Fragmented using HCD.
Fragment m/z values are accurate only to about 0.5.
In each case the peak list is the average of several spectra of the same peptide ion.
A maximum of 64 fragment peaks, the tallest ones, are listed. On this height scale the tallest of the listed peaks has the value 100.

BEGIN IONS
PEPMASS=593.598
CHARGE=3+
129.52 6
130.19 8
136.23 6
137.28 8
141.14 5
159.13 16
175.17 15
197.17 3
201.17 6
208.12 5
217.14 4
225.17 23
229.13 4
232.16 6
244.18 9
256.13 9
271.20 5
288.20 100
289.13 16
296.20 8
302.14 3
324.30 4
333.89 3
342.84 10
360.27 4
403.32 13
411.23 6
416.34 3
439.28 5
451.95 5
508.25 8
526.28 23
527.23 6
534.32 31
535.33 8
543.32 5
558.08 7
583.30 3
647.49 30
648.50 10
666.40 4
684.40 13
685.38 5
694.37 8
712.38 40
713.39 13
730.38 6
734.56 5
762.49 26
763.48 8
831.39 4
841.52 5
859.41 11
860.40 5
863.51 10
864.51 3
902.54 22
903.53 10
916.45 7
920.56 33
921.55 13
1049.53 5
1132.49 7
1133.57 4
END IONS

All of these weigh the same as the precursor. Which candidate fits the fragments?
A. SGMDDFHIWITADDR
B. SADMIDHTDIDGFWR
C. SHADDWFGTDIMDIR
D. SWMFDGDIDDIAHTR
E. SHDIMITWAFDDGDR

Answer: C

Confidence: near certain
Explained peaks:
159.13	imm W
175.17	y1
197.17	a2
225.17	b2
288.20	y2
296.20	b3
324.30	y5++
403.32	y3
411.23	b4
508.25	b5-H2O
526.28	b5
527.23	b5 iso1
534.32	y4
535.33	y4 iso1
647.49	y5
648.50	y5 iso1
684.40	a6
694.37	b6-H2O
712.38	b6
713.39	b6 iso1
762.49	y6
763.48	y6 iso1
859.41	b7
860.40	b7 iso1
863.51	y7
864.51	y7 iso1
902.54	y8-H2O
903.53	y8-H2O iso1
916.45	b8
920.56	y8
921.55	y8 iso1
1132.49	b10
1133.57	b10 iso1